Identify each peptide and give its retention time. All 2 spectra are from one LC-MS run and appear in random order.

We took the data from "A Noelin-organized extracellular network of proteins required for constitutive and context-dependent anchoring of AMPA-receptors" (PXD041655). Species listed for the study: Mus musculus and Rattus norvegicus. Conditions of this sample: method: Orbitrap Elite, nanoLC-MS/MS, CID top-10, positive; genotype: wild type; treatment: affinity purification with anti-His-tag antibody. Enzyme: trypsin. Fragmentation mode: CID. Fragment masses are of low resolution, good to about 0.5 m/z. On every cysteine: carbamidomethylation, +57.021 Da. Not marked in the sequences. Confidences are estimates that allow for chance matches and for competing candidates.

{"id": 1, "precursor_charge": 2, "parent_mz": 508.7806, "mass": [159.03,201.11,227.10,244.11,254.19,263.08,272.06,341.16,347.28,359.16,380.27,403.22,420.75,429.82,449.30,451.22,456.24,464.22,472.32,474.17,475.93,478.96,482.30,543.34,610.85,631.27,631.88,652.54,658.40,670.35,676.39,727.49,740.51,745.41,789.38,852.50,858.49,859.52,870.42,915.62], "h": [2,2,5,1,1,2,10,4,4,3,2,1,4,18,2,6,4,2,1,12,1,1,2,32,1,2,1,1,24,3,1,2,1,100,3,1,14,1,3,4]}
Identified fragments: [(347.28, "y3 +TVK"), (543.34, "y5 +PV"), (658.40, "y6 +D"), (745.41, "y7 +S"), (858.49, "y8 +I"), (429.82, "y8^2"), (915.62, "y9 +G"), (159.03, "b2 +TG"), (272.06, "b3 +I"), (359.16, "b4 +S"), (474.17, "b5 +D"), (670.35, "b7 +PV"), (870.42, "b9 +TV"), (420.75, "y8-H2O^2"), (449.30, "y9-H2O^2"), (341.16, "b4-H2O"), (456.24, "b5-H2O"), (859.52, "y8 isotope")]
First choice: TGISDPVTVK
Confidence: firm
RT (min): 42.1

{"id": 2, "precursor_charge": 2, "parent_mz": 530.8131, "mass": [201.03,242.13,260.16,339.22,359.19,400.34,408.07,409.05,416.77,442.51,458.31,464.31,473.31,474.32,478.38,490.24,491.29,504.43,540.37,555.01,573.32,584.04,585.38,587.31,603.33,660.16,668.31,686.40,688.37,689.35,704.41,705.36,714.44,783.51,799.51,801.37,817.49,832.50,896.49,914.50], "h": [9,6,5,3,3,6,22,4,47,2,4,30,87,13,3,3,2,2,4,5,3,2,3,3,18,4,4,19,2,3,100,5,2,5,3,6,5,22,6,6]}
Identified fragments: [(260.16, "y2 +LK"), (474.32, "y4 +TI"), (603.33, "y5 +E"), (704.41, "y6 +T"), (832.50, "y7 +K"), (416.77, "y7^2"), (473.31, "y8^2 +L"), (458.31, "b4"), (587.31, "b5 +E"), (688.37, "b6 +T"), (801.37, "b7 +I"), (914.50, "b8 +L"), (242.13, "y2-H2O"), (585.38, "y5-H2O"), (686.40, "y6-H2O"), (464.31, "y8-H2O^2"), (339.22, "b3-H2O"), (783.51, "b7-H2O"), (896.49, "b8-H2O"), (201.03, "a2"), (705.36, "y6 isotope")]
First choice: DLKTETILK
Confidence: firm
RT (min): 37.8